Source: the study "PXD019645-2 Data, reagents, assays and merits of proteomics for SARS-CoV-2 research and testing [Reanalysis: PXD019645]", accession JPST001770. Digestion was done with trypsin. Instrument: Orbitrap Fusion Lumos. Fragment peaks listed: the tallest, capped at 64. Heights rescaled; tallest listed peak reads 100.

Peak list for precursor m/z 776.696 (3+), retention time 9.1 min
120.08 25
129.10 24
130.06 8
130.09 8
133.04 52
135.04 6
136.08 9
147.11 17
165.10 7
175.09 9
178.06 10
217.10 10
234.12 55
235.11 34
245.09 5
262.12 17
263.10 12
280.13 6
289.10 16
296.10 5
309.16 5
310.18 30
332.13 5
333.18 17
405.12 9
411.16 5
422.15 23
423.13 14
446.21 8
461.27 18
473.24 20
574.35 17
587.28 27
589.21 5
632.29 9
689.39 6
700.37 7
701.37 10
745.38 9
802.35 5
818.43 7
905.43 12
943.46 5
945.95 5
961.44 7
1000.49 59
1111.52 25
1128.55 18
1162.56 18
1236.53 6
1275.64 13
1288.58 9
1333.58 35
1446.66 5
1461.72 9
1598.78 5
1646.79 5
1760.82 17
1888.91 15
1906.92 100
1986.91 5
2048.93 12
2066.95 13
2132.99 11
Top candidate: NFC[Carbamidomethyl]PPNHWLSEQEDIKADK
Certainty: 0.99
Competing matches: nothing close
Mods: carbamidomethylation on C3; Chemical formula: C102H150N28O33S; Theoretical neutral mass: 2327.0641 Da; Matched intensity: 53%; Cleavages seen: 14 of 18; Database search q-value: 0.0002; Measured neutral mass: 2327.066 Da
Fragment ions: 120.08 imm F | 129.10 y(1)-H2O | 130.09 y(1)-NH3 | 133.04 imm C(cam) | 147.11 y(1) | 234.12 a(2) | 245.09 b(2)-NH3 | 262.12 b(2) | 309.16 internal PPN | 333.18 y(3) | 405.12 b(3)-NH3 | 422.15 b(3) | 446.21 internal PPNH | 461.27 y(4) | 574.35 y(5) | 632.29 internal PPNHW | 689.39 y(6) | 745.38 internal PPNHWL | 818.43 y(7) | 905.43 y(15)++ | 1162.56 y(10) | 1236.53 b(10)-NH3 | 1275.64 y(11) | 1461.72 y(12) | 1598.78 y(13) | 1888.91 y(16)-H2O | 1906.92 y(16) | 2048.93 b(17)-H2O | 2066.95 b(17)
Looks chimeric with: DFC[Carbamidomethyl]QGNQLNYYK, charge 2, m/z 775.34; its peaks: 263.10 b(2) | 310.18 y(2) | 423.13 b(3) | 473.24 y(3) | 587.28 y(4) | 700.37 y(5)